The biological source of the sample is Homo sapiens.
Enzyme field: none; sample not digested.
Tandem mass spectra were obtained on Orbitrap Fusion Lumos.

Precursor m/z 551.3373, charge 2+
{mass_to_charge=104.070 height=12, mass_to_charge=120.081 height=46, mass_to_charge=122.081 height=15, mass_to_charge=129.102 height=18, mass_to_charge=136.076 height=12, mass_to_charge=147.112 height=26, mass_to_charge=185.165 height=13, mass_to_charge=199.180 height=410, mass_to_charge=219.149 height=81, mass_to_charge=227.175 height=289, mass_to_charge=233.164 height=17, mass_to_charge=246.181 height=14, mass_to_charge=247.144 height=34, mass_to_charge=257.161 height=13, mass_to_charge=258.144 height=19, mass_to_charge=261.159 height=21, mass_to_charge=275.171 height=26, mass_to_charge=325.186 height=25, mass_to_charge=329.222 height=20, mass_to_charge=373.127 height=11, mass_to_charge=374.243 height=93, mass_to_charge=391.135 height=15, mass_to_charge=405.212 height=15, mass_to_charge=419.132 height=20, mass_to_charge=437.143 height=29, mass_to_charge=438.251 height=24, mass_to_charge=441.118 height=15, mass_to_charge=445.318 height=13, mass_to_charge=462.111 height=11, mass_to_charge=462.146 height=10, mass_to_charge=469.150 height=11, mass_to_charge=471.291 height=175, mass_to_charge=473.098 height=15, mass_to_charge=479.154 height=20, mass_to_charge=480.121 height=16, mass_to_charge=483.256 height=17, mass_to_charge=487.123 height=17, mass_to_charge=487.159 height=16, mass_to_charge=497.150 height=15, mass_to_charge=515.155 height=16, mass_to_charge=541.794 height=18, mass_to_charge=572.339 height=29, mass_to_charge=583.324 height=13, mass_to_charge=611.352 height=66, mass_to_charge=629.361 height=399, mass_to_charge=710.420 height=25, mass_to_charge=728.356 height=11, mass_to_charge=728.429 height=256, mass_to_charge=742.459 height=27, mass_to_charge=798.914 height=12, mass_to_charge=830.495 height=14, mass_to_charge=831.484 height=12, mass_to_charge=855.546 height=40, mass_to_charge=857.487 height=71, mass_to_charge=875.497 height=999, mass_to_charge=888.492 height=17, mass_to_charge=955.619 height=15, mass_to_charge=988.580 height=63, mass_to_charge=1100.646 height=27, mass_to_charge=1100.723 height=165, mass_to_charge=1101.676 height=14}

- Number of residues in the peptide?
  Peptide length = 10 residues.

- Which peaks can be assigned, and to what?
  Imm-F (120.08); y1-H2O+ (129.10); y1+ (147.11); a2+ (199.18); internal FV-CO (219.15); b2+ (227.18); internal IF-CO (233.16); internal FV (247.14); y2-H2O+ (257.16); y2-NH3+ (258.14); internal IF (261.16); y2+ (275.17); internal PVQ (325.19); b3+ (374.24); internal FVGT (405.21); y8++ (438.25); y4+ (471.29); y5+ (572.34); y6-H2O+ (611.35); y6+ (629.36); b7-H2O+ (710.42); b7+ (728.43); y8-H2O+ (857.49); y8+ (875.50); y9+ (988.58)

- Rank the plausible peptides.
  IIFVGTPVQK
Reliability: very high
Close rivals: none close

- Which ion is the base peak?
  That's y8+ at m/z 875.497, in other words the last 8 residues (FVGTPVQK), charge 1+.

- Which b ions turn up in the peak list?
  b2, b3 and b7.